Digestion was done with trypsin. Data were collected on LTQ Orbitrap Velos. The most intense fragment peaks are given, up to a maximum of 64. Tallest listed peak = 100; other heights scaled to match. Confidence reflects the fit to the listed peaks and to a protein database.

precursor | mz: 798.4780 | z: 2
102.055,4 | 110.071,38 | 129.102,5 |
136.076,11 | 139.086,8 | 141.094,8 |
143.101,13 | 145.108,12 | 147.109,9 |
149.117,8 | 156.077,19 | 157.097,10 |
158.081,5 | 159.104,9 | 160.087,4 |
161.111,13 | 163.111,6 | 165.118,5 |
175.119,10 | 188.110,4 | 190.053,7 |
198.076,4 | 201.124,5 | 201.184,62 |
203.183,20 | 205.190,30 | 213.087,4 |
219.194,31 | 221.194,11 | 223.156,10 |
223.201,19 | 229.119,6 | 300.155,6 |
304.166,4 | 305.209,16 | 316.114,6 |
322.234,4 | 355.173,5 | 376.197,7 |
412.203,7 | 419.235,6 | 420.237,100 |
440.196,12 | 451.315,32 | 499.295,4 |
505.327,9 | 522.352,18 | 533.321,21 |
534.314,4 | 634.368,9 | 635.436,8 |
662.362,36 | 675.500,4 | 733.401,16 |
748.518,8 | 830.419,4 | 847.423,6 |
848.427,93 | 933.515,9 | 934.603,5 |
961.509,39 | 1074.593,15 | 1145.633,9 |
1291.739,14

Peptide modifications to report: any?
Yes, report an iTRAQ 8-plex tag on the N-terminus and an iTRAQ 8-plex tag on K9.

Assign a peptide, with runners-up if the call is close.
(+304.21)-DLEADLLAK(+304.21)
Confidence: very high

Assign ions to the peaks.
420.237 b(1)
848.427 b(5)
961.509 b(6)
662.362 b(3)
451.315 y(1)
533.321 b(2)
522.352 y(2)
305.209 whole tag
733.401 b(4)
1074.593 b(7)
1145.633 b(8)
505.327 a(2)
634.368 a(3)
933.515 a(6)
635.436 y(3)
748.518 y(4)
229.119 int. DL
300.155 int. ADL
316.114 int. EAD
201.124 int. DL-CO
102.055 imm E
830.419 b(5)-H2O

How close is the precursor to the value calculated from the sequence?
Calculated m/z 798.4768 implies an error of +1.4 ppm.

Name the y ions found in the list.
y1, y2, y3 and y4.

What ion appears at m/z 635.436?
Identity of m/z 635.436: y(3) - the last 3 residues (LAK), charge 1+.